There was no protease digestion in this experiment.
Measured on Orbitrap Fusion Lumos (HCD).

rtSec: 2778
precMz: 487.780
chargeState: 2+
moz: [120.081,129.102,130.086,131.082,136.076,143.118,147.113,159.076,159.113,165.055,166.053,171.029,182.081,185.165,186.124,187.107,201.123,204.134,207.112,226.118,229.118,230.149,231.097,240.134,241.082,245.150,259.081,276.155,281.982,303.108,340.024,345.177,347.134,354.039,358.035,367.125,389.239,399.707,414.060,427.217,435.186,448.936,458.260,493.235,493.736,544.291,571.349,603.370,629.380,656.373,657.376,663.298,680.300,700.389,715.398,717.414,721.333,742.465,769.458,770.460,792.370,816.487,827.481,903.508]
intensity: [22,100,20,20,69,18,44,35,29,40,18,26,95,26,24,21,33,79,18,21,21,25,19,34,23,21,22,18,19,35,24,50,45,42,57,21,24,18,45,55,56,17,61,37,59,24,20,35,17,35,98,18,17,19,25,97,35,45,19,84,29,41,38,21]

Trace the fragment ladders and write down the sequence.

The precursor at m/z 487.780, charge 2+, has a neutral mass of 973.545 Da.

The y ladder begins at 19.018 (water plus a proton) and is read from the C-terminus:
y1 147.113: +128.095 = K
y2 276.155: +129.042 = E
y3 389.239: +113.084 = L/I
y5 603.370: +214.131 = a gap that could be L/I + T
y6 717.414: +114.044 = N
y7 816.487: +99.073 = V
y8 903.508: +87.021 = S
Last y ion to whole peptide (MH+): 71.04 = A

Sequence with mass gaps: ASVN[gap 214.131]LEK. Mass does not tell L from I, so L stands for either.

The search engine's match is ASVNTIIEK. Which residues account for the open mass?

214.131: TI, 214.132 by calculation
Its calculated mass is 973.544 Da, and the precursor gives 973.545.

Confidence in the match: 99%
What each peak is: 129.102 is y1-H2O+ | 130.086 is y1-NH3+ | 131.082 is a2+ | 147.113 is y1+ | 159.076 is b2+ | 230.149 is a3+ | 240.134 is b3-H2O+ | 276.155 is y2+ | 389.239 is y3+ | 603.370 is y5+ | 700.389 is y6-NH3+ | 717.414 is y6+ | 816.487 is y7+ | 903.508 is y8+